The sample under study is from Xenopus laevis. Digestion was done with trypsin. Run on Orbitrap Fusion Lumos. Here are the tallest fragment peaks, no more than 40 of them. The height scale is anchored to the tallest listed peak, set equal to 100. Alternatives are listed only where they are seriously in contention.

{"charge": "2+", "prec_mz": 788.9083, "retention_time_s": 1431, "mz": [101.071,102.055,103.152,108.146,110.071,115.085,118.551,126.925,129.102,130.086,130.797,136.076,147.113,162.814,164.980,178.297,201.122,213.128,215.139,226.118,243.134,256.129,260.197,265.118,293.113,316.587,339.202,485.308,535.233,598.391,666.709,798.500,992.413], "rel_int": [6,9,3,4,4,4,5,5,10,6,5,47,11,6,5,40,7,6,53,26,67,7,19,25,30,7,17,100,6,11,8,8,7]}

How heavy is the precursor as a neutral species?
1575.802 Da, from (m/z − 1.00728) × 2.

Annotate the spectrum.
y1 = 147.113, y2 = 260.197, y4 = 485.308, y5 = 598.391, y7 = 798.500, b2 = 243.134, b4 = 535.233, y1-H2O = 129.102, y1-NH3 = 130.086, a2 = 215.139, internal SL = 201.122, internal PQ = 226.118, internal EY-CO = 265.118, internal EY = 293.113, internal LPQ = 339.202, imm Q = 101.071, imm E = 102.055, imm Y = 136.076

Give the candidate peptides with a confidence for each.
LEYEEDSLLPQLK
Match probability: 99%